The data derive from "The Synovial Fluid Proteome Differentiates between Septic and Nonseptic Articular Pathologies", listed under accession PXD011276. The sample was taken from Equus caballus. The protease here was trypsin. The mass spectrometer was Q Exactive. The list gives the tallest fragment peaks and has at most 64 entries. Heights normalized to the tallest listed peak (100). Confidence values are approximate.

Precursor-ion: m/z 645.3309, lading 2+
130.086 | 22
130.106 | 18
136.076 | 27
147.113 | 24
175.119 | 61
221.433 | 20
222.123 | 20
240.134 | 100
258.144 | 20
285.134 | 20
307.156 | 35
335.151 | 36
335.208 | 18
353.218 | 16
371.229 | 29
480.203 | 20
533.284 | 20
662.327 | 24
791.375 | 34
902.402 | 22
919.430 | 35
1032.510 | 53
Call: EKLQEEMVQR (0.99)
Modifications: none; Chemical formula: C53H92N16O19S; Calculated monoisotopic mass: 1288.6445 Da; Share of listed intensity explained: 61%; Observed mass: 1288.647 Da; Order not fixed by the main ion series: E1-K2, M7-Q9
Assigned peaks:
- 175.12: y1
- 240.13: b2-18
- 258.14: b2
- 353.22: b3-18
- 371.23: b3
- 533.28: y4
- 662.33: y5
- 791.38: y6
- 902.40: y7-17
- 919.43: y7
- 1032.51: y8